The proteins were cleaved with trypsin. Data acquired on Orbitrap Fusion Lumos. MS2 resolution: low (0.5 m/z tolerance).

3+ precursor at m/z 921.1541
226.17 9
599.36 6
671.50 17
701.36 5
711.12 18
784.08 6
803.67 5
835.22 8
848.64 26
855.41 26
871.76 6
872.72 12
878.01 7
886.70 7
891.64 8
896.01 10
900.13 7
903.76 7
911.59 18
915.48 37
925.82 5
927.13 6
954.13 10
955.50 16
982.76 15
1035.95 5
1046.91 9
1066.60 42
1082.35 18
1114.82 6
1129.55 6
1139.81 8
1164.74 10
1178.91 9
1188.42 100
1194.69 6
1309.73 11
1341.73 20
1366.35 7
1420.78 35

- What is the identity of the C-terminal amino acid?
  K (lysine).

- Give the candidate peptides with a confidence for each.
  SGNKPDAKIASSGKPEKPNPGPVATGEK - 0.99

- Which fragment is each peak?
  [(599.36, "b6"), (671.50, "b14^2+"), (701.36, "y7"), (711.12, "y14^2+ or b15-H2O^2+"), (803.67, "y16^2+"), (835.22, "y25^3+"), (848.64, "b17^2+"), (855.41, "y9"), (872.72, "b27^3+"), (911.59, "b9"), (915.48, "precursor-H2O^3+"), (954.13, "b19^2+"), (982.76, "y20^2+"), (1046.91, "y21^2+"), (1066.60, "y11"), (1082.35, "y22^2+"), (1129.55, "b23^2+"), (1139.81, "y23^2+"), (1164.74, "b24^2+"), (1188.42, "y24^2+"), (1194.69, "y12"), (1341.73, "b14"), (1420.78, "y14")]

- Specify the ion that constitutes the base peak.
  m/z 1188.42 corresponds to y24^2+, i.e. the last 24 residues (PDAKIASSGKPEKPNPGPVATGEK), charge 2+.

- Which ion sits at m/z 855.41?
  The m/z 855.41 peak is y9, meaning the last 9 residues (PGPVATGEK), charge 1+.

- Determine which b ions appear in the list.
  b6, b9, b14, b17, b19, b23, b24 and b27.

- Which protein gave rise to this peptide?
  Cell cycle exit and neuronal differentiation protein 1 (CEND1, A0ABM5F8I4), residues 9 to 36.